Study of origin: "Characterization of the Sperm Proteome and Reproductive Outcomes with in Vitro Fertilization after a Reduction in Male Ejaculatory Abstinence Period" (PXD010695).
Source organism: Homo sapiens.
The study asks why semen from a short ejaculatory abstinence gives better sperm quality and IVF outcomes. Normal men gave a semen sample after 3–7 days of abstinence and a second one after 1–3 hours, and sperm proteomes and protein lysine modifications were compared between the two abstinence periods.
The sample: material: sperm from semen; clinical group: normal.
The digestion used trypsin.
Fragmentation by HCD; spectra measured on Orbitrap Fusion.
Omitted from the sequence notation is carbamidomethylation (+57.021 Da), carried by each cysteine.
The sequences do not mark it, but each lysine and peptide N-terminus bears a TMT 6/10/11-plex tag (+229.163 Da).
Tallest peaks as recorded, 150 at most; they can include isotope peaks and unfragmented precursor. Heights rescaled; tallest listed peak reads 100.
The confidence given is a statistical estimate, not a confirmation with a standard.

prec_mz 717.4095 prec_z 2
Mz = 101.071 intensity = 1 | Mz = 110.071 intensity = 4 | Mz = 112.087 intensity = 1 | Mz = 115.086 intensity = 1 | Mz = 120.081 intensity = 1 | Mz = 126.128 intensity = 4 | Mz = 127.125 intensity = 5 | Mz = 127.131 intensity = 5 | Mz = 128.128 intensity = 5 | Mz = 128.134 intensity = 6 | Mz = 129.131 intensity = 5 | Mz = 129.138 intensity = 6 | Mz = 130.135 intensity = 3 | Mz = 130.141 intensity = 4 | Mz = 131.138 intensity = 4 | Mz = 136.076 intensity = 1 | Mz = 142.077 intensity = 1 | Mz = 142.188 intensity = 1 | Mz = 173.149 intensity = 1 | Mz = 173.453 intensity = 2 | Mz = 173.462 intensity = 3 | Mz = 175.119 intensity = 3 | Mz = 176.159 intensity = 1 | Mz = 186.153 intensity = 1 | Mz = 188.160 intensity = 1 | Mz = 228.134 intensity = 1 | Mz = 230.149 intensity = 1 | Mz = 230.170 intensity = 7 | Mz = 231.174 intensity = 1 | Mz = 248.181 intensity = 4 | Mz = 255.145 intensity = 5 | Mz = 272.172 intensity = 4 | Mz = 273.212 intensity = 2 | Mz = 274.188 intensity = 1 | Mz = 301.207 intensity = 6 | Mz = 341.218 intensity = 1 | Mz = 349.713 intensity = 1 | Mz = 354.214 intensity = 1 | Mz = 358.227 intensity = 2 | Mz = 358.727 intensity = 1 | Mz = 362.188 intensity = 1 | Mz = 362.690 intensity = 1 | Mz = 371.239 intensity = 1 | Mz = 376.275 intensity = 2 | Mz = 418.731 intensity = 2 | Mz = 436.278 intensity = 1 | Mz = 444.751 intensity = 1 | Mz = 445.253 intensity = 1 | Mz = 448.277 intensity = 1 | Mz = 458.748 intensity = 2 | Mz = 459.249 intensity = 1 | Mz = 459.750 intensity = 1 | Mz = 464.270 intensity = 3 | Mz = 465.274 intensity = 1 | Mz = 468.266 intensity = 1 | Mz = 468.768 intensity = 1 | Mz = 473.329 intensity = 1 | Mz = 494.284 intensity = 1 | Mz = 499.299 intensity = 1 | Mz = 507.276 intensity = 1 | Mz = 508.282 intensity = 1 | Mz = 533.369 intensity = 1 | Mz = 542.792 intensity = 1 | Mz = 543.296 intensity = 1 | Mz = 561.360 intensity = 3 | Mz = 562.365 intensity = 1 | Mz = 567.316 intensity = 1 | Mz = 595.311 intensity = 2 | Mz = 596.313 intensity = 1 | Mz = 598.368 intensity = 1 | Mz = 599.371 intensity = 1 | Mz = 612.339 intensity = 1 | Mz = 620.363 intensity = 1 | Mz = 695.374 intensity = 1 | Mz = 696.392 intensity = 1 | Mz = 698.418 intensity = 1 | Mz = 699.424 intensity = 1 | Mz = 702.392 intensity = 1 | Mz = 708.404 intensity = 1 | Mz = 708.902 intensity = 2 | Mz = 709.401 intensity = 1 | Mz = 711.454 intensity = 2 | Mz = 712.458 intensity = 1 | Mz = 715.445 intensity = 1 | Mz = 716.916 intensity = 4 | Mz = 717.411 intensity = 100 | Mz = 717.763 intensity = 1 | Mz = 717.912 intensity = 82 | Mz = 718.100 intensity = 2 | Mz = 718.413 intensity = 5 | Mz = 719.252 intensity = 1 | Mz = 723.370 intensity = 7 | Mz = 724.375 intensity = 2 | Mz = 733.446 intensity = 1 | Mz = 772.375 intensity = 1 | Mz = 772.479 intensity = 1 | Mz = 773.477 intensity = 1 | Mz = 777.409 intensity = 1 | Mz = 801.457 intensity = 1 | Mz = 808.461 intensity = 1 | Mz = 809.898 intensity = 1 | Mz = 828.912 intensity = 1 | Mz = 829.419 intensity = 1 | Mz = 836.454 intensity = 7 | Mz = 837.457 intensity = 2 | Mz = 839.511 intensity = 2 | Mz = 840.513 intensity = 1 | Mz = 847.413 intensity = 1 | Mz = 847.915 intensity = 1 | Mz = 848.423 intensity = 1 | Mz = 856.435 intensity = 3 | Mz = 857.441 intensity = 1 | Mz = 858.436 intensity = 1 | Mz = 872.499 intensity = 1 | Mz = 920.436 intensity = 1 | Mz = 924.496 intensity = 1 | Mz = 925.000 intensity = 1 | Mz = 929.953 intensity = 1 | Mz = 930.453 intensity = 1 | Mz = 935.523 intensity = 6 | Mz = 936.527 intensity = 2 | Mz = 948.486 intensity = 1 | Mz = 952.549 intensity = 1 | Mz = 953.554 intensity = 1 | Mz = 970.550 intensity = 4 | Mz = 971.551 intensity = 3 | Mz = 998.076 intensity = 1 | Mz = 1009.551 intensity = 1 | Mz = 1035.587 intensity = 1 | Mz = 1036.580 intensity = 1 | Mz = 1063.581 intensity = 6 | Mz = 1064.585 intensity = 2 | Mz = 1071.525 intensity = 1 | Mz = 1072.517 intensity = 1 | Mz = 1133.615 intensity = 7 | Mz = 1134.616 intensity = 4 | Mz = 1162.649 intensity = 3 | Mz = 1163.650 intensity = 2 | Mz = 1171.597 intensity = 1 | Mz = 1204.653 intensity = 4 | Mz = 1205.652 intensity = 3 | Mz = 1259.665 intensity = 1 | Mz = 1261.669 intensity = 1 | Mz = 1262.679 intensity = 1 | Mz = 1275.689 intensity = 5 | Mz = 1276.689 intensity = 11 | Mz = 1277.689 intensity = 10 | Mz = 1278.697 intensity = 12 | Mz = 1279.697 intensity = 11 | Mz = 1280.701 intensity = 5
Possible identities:
* AYMQLVQVPR (prob. 0.99)
Elemental formula: C62[13C]4H109N16[15N]O16S; Mass error: -1.3 ppm; Intensity explained: 71%; Backbone bonds with an ion: 9 of 9; Measured neutral mass: 1432.804 Da
Fragment matches: imm Q at 101.071, imm R-NH3 at 112.087, reporter at 126.128, reporter at 127.125, reporter at 127.131, reporter at 128.128, reporter at 128.134, reporter at 129.131, reporter at 129.138, reporter at 130.135, reporter at 130.141, reporter at 131.138, imm Y at 136.076, y1 at 175.119, internal VQ at 228.134, cleaved tag at 230.170, cleaved tag isotope at 231.174, y2-NH3 at 255.145, y2 at 272.172, a1 at 273.212, b1 at 301.207, internal QLV at 341.218, y3-NH3 at 354.214, y3 at 371.239, a2 at 436.278, b2 at 464.270, b2 isotope at 465.274, y4 at 499.299, y9++ at 567.316, b3 at 595.311, b3 isotope at 596.313, y5 at 598.368, y5 isotope at 599.371, a4 at 695.374, parent-H2O++ at 708.404, parent-NH3++ at 708.902, parent-NH3++ isotope at 709.401, y6 at 711.454, y6 isotope at 712.458, parent++ at 717.411, parent++ isotope at 717.912, parent++ 2nd isotope at 718.413, b4 at 723.370, b4 isotope at 724.375, a5 at 808.461, b5 at 836.454, b5 isotope at 837.457, y7 at 839.511, y7 isotope at 840.513, b6 at 935.523, b6 isotope at 936.527, y8 at 970.550, y8 isotope at 971.551, a7 at 1035.587, b7 at 1063.581, b7 isotope at 1064.585, y9 at 1133.615, y9 isotope at 1134.616, b8 at 1162.649, b8 isotope at 1163.650